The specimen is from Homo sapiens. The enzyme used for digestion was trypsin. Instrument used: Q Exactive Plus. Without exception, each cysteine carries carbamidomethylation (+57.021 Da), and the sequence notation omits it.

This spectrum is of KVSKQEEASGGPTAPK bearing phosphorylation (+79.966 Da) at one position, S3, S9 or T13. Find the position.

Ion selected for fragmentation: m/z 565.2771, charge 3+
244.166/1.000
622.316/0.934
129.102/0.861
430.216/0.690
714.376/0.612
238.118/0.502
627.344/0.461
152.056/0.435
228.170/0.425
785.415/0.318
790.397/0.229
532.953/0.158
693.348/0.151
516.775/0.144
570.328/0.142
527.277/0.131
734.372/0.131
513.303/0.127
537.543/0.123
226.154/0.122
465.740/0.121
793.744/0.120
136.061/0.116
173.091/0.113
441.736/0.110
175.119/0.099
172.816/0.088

So it is S3: KVS[Phospho]KQEEASGGPTAPK. The assignment to S3 agrees with y8 at 714.376 and y9 at 785.415, while the assignment to S9 does not. Take y7 at 627.344, y8 at 714.376 and y9 at 785.415: this evidence fits S3 and not T13.

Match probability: 99%
Assigned peaks:
244.166  y2
129.102  y1-18
714.376  y8
627.344  y7
228.170  b2
785.415  y9
570.328  y6
734.372  y15-98^2
513.303  y5
226.154  y2-18
441.736  b8-98^2